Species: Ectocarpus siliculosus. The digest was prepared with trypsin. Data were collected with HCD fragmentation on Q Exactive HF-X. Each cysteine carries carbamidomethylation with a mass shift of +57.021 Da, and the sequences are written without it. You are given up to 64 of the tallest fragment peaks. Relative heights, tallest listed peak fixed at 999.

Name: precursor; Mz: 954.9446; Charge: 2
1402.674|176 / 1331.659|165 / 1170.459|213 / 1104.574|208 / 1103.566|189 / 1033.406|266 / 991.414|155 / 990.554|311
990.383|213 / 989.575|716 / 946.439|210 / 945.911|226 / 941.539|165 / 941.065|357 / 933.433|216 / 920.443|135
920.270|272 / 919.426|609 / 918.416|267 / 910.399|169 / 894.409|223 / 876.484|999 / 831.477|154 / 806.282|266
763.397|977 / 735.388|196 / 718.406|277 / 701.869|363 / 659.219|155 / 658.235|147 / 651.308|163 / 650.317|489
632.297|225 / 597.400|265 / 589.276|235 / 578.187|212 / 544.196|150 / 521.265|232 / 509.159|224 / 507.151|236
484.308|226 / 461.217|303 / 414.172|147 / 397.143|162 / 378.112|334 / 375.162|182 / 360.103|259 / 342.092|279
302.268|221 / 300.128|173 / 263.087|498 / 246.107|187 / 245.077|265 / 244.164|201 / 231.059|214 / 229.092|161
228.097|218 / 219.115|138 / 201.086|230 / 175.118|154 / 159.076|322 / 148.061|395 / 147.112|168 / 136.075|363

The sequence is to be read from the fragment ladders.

The 2+ precursor ion, m/z 954.9446, has neutral mass 1907.875 Da.

y series from the C-terminal end, starting value H2O + H+ (19.018):
y1 148.061: +129.043 = E
y2 263.087: +115.026 = D
y3 378.112: +115.025 = D
y4 507.151: +129.039 = E
y5 578.187: +71.036 = A
y 806.282: +228.095 = maybe D + L/I, or E + V, or M + P, or N + N; order not shown
y 1033.406: +227.124 = maybe A + R, or L/I + N, or Q + V; order not shown
From the final y ion to the full peptide (MH+): 875.48 = a gap (residues unknown)

b series (read from the N-terminus; start 1.007, a proton):
b2 159.076: +158.069 = maybe A + S, or G + T; order not shown
b3 246.107: +87.031 = S
b5 521.265: +275.158 = maybe F + K; order not shown
b6 650.317: +129.052 = E
b7 763.397: +113.080 = L/I
b8 876.484: +113.087 = L/I
b9 989.575: +113.091 = L/I

Between the cleavages of b 989.575 and y 806.282, by the precursor mass: 114.03 = N

What the steps support is {158.069}S{275.158}ELLLN{228.095}AEDDE; they leave the rest open. Mass does not tell L from I, so L stands for either.

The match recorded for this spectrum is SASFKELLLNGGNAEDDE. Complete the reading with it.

The gap of 158.069 is SA, calculated 158.069.
The gap of 275.158 is FK, calculated 275.163.
The gap of 228.095 is GGN, calculated 228.086.
The peptide's calculated mass is 1907.875 Da.

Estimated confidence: confident
Peaks accounted for:
148.061  y1
263.087  y2
378.112  y3
507.151  y4
578.187  y5
806.282  y8
1033.406  y10
159.076  b2
246.107  b3
521.265  b5
650.317  b6
763.397  b7
876.484  b8
989.575  b9
701.869  b14 2+
245.077  y2-H2O
360.103  y3-H2O
228.097  b3-H2O
375.162  b4-H2O
632.297  b6-H2O
946.439  precursor-NH3 2+
201.086  int AE
229.092  int NGG
231.059  int DD
300.128  int GGNA